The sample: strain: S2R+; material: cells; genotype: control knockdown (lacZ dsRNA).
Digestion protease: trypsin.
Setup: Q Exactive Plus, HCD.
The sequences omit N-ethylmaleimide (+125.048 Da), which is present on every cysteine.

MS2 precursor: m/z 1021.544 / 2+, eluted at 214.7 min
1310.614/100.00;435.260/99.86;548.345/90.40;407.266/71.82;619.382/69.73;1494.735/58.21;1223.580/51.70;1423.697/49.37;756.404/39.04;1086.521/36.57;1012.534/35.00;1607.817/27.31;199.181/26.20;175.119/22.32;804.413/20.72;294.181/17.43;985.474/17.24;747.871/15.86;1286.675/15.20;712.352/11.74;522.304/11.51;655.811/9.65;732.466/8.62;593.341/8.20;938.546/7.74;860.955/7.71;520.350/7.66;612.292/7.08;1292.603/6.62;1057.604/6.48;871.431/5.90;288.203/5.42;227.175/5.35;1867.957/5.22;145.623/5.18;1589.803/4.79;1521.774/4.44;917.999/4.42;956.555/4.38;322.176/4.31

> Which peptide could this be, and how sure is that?
(pyro)-QPLILALSHTNDYASFIR
Conf.: 90%

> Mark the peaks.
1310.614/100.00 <y11>;435.260/99.86 <b4>;548.345/90.40 <b5>;407.266/71.82 <a4>;619.382/69.73 <b6>;1494.735/58.21 <y13>;1223.580/51.70 <y10>;1423.697/49.37 <y12>;756.404/39.04 <y6>;1086.521/36.57 <y9>;1012.534/35.00 <precursor-H2O(2+)>;1607.817/27.31 <b15>;199.181/26.20 <int LI-CO>;175.119/22.32 <y1>;804.413/20.72 <b15(2+)>;294.181/17.43 <a3>;985.474/17.24 <y8>;747.871/15.86 <y13(2+)>;1286.675/15.20 <b12>;712.352/11.74 <y12(2+)>;522.304/11.51 <y4>;655.811/9.65 <y11(2+)>;732.466/8.62 <b7>;593.341/8.20 <y5>;938.546/7.74 <b9-H2O>;860.955/7.71 <y15(2+)>;520.350/7.66 <a5>;612.292/7.08 <y10(2+)>;1292.603/6.62 <y11-H2O>;1057.604/6.48 <b10>;871.431/5.90 <y7>;288.203/5.42 <y2>;227.175/5.35 <int LI>;1867.957/5.22 <b17>;145.623/5.18 <?>;1589.803/4.79 <b15-H2O>;1521.774/4.44 <?>;917.999/4.42 <?>;956.555/4.38 <b9>;322.176/4.31 <b3>

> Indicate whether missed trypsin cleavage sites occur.
None present.

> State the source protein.
Leucine-rich PPR motif-containing protein, mitochondrial (bsf, Q9VJ86), residues 519 to 536.

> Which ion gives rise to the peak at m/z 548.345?
Ion: b5. m/z: 548.345. Corresponds to the first 5 residues (QPLIL), charge 1+.